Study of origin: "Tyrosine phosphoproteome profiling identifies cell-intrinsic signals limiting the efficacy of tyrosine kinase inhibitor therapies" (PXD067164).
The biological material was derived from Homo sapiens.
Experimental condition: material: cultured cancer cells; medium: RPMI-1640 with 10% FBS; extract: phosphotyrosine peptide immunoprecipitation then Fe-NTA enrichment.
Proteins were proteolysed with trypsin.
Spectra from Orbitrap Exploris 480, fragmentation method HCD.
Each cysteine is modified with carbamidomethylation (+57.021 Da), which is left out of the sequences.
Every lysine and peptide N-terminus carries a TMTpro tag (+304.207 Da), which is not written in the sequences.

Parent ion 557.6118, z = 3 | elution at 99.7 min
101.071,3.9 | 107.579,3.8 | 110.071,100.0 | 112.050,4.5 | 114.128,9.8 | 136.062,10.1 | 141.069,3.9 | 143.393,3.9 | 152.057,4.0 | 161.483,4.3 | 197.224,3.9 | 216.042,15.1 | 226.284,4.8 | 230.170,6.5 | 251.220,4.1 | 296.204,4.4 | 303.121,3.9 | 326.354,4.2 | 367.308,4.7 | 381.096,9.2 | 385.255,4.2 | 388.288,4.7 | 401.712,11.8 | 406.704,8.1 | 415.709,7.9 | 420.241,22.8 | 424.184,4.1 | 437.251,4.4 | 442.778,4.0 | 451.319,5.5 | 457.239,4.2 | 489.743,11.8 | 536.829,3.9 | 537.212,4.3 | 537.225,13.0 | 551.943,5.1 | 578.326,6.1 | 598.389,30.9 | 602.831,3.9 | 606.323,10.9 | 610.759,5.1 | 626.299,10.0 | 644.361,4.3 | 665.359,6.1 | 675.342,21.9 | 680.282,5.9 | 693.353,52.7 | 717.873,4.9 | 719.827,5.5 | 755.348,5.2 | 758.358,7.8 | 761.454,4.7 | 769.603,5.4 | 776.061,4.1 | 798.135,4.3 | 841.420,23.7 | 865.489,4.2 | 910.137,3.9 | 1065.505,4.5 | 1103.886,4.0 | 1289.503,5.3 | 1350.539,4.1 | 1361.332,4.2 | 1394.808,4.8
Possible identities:
* DWSHY[+79.9663]FK, 99%
Chemical formula: C64[13C]14H110N13[15N]4O21P
Theoretical neutral mass: 1669.8151 Da
Precursor error: -0.9 ppm
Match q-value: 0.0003
Species: Homo sapiens
Neutral mass: 1669.814 Da
Fragment matches: 110.071 = immonium H; 693.353 = b3; 598.389 = y2; 841.420 = y3; 420.241 = b1; 675.342 = b3-H2O; 216.042 = immonium Y(ph); 537.225 = b5^2+; 489.743 = y4^2+; 606.323 = b2; 626.299 = y6^2+; 381.096 = internal HY[+79.9663]; 406.704 = b4-H2O^2+; 415.709 = b4^2+; 665.359 = a3; 578.326 = a2; 451.319 = y1; 610.759 = b6^2+; 1065.505 = y5